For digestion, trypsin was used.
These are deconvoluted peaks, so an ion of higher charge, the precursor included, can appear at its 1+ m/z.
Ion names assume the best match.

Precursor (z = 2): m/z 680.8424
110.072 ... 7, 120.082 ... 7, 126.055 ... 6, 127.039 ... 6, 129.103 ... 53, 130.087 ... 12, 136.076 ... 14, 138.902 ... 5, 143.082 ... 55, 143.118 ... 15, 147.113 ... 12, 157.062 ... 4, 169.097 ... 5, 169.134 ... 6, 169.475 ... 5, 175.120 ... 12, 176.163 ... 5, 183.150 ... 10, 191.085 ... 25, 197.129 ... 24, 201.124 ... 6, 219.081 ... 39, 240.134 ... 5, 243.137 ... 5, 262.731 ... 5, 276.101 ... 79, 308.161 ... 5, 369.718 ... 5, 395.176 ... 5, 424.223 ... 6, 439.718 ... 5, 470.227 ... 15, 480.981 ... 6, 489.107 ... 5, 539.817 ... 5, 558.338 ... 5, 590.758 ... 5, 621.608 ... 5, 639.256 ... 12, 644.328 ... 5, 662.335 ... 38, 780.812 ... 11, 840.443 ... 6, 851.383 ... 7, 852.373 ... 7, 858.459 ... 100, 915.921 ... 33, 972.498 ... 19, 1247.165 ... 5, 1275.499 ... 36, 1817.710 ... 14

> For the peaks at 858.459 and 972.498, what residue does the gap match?
With a residue mass of 114.043, asparagine (N) matches the gap of 114.039.

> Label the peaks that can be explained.
147.113 y1
662.335 y6
858.459 y8
972.498 y9
219.081 b2
276.101 b3
129.103 y1-H2O
130.087 y1-NH3
644.328 y6-H2O
840.443 y8-H2O
191.085 a2
169.134 int. PV-CO
197.129 int. PV
243.137 int. IE
470.227 int. PVGTD

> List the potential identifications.
SMGLNPVGTDIEK 99%

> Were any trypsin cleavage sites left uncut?
Zero missed sites.

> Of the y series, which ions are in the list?
y1, y6, y8 and y9.